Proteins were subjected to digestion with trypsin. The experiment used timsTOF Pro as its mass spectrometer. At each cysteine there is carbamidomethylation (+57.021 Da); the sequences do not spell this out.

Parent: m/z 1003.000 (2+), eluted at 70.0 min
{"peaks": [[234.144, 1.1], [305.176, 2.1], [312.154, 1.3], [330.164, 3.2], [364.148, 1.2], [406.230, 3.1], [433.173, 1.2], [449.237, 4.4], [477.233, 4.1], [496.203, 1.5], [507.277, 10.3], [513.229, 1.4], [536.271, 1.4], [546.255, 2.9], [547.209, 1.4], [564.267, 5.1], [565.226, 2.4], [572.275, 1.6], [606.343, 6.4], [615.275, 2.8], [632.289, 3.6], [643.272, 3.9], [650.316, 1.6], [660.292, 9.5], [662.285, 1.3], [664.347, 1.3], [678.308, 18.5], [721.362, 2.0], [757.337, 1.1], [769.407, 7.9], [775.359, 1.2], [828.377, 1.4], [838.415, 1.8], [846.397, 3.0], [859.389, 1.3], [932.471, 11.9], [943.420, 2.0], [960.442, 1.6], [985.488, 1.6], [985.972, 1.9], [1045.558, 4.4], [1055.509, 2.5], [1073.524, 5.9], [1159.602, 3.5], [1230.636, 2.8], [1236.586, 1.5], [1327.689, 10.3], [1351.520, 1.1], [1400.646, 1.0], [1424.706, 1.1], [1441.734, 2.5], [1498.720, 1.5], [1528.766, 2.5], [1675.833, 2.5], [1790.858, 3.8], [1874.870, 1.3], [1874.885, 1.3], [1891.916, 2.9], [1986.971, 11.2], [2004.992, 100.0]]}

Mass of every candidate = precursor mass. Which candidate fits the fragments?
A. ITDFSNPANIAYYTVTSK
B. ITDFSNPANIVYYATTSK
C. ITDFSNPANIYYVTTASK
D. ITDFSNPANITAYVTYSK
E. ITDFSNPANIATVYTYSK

C
Matched b and y ions per candidate: 22 for A, 24 for B, 28 for C, 22 for D and 22 for E.

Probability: 99%
Assigned peaks:
234.14 → y2
312.15 → b3-H2O
330.16 → b3
364.15 → internal TDF
406.23 → y4
449.24 → a4
477.23 → b4
507.28 → y5
536.27 → a5
546.26 → b5-H2O
564.27 → b5
606.34 → y6
650.32 → a6
660.29 → b6-H2O
664.35 → y12++
678.31 → b6
721.36 → y13++
769.41 → y7
775.36 → b7
828.38 → b8-H2O
838.42 → y15++
846.40 → b8
932.47 → y8
943.42 → b9-NH3
960.44 → b9
1045.56 → y9
1055.51 → b10-H2O
1073.52 → b10
1159.60 → y10
1230.64 → y11
1236.59 → b11
1327.69 → y12
1424.71 → y13-NH3
1441.73 → y13
1498.72 → b13
1528.77 → y14
1675.83 → y15
1790.86 → y16
1874.89 → y17-NH3
1891.92 → y17
2004.99 → precursor